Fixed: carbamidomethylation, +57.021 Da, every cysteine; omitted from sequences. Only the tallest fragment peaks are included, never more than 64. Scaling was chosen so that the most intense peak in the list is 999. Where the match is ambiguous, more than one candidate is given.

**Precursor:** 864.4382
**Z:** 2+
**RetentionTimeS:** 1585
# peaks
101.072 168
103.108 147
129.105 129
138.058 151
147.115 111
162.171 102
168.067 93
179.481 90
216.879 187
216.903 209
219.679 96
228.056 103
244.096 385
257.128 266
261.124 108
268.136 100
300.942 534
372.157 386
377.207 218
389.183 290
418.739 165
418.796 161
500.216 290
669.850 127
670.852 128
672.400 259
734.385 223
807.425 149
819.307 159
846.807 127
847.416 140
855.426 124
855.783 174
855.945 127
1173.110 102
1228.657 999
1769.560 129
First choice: DQQQPESDKPVVTEK (90%)
Modified residues: none; Theoretical neutral mass: 1726.8374 Da; Bonds covered: 6 of 14; Precursor neutral mass: 1726.862 Da; Stretches of unproven order: D1-Q2, P5-K9, P10-V12, T13-E14
Assignments:
mz,ion
101.07,imm(Q)
129.11,y1-H2O
147.12,y1
244.10,b2
372.16,b3
377.21,y3
500.22,b4
672.40,y6
734.39,y13-NH3^2+
855.43,precursor-H2O^2+
1228.66,y11

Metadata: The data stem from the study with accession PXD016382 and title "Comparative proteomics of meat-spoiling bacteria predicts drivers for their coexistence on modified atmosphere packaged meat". Recorded for this sample: material: bacterial cells; medium: meat simulation medium; time: exponential growth phase. Digestion: trypsin. Data were collected with HCD fragmentation on Q Exactive HF-X.